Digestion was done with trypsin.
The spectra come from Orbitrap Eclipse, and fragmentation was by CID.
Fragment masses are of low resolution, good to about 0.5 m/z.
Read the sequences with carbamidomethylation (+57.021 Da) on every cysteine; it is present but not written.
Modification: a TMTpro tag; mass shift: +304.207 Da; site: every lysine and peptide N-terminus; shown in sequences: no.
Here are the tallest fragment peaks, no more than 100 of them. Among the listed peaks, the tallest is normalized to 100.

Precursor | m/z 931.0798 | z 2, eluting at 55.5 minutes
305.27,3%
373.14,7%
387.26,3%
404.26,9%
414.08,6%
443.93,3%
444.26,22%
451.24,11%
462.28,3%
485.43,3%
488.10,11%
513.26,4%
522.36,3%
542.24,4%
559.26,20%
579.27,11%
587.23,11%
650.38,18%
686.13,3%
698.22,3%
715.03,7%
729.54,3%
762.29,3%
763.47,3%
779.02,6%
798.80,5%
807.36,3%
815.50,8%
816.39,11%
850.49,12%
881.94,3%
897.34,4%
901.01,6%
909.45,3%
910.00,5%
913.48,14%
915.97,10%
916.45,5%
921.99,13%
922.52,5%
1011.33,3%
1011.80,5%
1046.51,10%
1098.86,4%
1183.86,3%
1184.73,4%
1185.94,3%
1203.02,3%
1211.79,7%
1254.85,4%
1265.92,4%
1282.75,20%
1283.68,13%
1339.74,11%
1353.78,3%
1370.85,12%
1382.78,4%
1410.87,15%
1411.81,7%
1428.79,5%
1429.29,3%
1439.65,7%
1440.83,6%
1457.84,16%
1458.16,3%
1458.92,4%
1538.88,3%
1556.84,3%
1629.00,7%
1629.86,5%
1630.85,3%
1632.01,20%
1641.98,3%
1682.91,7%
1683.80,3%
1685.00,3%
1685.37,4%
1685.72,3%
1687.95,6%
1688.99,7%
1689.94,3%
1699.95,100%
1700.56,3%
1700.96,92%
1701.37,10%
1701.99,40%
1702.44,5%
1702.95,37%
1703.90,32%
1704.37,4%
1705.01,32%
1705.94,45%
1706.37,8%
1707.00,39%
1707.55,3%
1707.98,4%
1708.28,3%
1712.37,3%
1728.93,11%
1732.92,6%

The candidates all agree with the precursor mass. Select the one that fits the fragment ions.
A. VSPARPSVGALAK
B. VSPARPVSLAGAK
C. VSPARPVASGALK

B (VSPARPVSLAGAK).

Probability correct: 0.99
Fragment ions: b10 (1282.75) | y4 (650.38) | y12 (1457.84) | b12 (1410.87) | p-18^2 (921.99) | b10 13C (1283.68) | y11 (1370.85) | y6 (850.49) | y3 (579.27) | y1 (451.24) | b11 (1339.74) | y8 (1046.51) | b1 (404.26) | b5 (815.50) | b12 13C (1411.81) | b9 (1211.79) | a12 (1382.78) | y9-18 (1184.73) | y5 (763.47) | y12^2 (729.54) | y2 (522.36) | y11-17 (1353.78)